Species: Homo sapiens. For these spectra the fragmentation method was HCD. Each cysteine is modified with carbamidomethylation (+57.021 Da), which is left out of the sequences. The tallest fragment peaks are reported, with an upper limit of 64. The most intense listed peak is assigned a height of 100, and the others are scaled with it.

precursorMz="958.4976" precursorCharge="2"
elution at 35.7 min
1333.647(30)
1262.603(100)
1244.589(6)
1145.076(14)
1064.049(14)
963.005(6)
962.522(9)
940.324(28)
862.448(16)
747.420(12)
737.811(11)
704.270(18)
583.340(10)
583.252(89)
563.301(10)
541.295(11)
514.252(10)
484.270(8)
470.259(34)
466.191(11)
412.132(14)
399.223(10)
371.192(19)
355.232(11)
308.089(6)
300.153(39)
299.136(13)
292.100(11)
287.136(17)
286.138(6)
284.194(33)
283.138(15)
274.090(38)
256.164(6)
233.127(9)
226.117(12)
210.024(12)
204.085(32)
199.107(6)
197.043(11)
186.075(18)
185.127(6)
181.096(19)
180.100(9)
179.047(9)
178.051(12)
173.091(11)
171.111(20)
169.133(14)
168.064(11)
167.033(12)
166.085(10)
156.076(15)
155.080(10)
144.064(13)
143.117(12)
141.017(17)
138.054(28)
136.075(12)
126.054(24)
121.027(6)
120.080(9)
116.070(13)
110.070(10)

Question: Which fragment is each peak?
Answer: y5 (563.301), y7 +LA (747.420), y8 +D (862.448), y12 (1262.603), y13 +A (1333.647), b2 +AV (171.111), b3 +L (284.194), b4 +A (355.232), b5 +D (470.259), b6 +I (583.340), y12-H2O (1244.589), a2 (143.117), internal PST (286.138), internal LAD (300.153), internal ADIA (371.192), internal VLAD (399.223)

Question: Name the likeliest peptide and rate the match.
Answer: AVLADIAPSTDDLASLSEK (almost certain, 99%)

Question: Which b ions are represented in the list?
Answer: b2, b3, b4, b5 and b6.

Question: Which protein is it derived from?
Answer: Microfibrillar-associated protein 5 (MFAP5, Q13361), residues 60 to 78.

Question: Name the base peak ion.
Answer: m/z 1262.603 corresponds to y12, i.e. the last 12 residues (PSTDDLASLSEK), charge 1+.

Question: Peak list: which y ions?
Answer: y5, y7, y8, y12 and y13.